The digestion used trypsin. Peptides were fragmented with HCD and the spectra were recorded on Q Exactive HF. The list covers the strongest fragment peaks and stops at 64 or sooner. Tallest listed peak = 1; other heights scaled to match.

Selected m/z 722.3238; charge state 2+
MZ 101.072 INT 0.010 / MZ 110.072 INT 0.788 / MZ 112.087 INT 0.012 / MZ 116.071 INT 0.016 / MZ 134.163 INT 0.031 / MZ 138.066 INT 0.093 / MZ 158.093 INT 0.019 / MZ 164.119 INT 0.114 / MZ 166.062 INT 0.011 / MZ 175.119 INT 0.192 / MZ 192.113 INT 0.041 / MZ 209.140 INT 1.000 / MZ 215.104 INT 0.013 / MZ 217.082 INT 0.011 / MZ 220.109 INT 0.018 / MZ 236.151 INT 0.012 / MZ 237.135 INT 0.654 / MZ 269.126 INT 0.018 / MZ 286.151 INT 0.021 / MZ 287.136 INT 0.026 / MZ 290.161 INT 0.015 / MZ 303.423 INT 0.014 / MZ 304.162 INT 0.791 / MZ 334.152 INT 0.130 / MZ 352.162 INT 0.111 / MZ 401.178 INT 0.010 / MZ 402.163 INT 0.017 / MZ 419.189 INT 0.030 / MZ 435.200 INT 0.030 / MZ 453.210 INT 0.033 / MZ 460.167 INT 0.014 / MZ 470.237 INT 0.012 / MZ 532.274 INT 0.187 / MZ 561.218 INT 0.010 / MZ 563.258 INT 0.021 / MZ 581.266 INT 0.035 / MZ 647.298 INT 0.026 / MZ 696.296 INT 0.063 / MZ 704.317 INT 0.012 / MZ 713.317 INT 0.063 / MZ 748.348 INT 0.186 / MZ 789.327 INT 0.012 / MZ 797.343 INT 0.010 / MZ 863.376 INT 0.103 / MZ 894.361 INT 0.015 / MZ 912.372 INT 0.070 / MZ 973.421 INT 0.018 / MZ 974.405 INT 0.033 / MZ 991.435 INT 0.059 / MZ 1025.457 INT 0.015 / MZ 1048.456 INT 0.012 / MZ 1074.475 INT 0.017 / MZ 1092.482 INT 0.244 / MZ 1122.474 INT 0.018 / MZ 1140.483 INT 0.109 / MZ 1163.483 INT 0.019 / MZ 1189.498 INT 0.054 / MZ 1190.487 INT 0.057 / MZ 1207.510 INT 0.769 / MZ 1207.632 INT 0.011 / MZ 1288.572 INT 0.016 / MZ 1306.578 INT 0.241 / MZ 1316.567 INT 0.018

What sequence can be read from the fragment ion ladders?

The neutral mass calculated from the precursor m/z 722.3238 and charge 2+ is 1442.633 Da.

y ladder (C-terminus first), start = water + proton (19.018):
y1 175.119: +156.101 = R
y2 304.162: +129.043 = E
y3 419.189: +115.027 = D
y4 532.274: +113.085 = L/I
y5 647.298: +115.024 = D
y6 748.348: +101.050 = T
y7 863.376: +115.028 = D
y8 991.435: +128.059 = Q
y9 1092.482: +101.047 = T
y10 1207.510: +115.028 = D
y11 1306.578: +99.068 = V
Taking the last y ion from MH+ leaves 137.06 = H

b ions: N-terminus first, starting mass one proton (1.007):
b2 237.135: +236.128 = a gap that could be H + V
b3 352.162: +115.027 = D
b4 453.210: +101.048 = T
b5 581.266: +128.056 = Q
b6 696.296: +115.030 = D
b7 797.343: +101.047 = T
b8 912.372: +115.029 = D
b9 1025.457: +113.085 = L/I
b10 1140.483: +115.026 = D
Delta mass, final b ion to full peptide (MH+ minus water): 285.15 = a gap that could be E + R, or V + W

The spectrum matches HVDTQDTDLDER, whose calculated mass is 1442.627 Da. The masses do not tell L from I, so that choice is not read from the ladders.

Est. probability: 0.99
Fragment ions:
imm(Q): 101.072
imm(H): 110.072
imm(R-NH3): 112.087
y(1)-NH3+: 158.093
y(1)+: 175.119
a(2)+: 209.140
internal-VD: 215.104
internal-DT: 217.082
b(2)+: 237.135
y(2)-H2O+: 286.151
y(2)-NH3+: 287.136
y(2)+: 304.162
b(3)-H2O+: 334.152
b(3)+: 352.162
y(3)-H2O+: 401.178
y(3)-NH3+: 402.163
y(3)+: 419.189
b(4)-H2O+: 435.200
b(4)+: 453.210
internal-DTQD: 460.167
y(4)+: 532.274
b(5)-H2O+: 563.258
b(5)+: 581.266
y(5)+: 647.298
b(6)+: 696.296
parent-H2O++: 713.317
y(6)+: 748.348
b(7)+: 797.343
y(7)+: 863.376
b(8)-H2O+: 894.361
b(8)+: 912.372
y(8)-H2O+: 973.421
y(8)-NH3+: 974.405
y(8)+: 991.435
b(9)+: 1025.457
y(9)-H2O+: 1074.475
y(9)+: 1092.482
b(10)-H2O+: 1122.474
b(10)+: 1140.483
y(10)-H2O+: 1189.498
y(10)-NH3+: 1190.487
y(10)+: 1207.510
y(11)-H2O+: 1288.572
y(11)+: 1306.578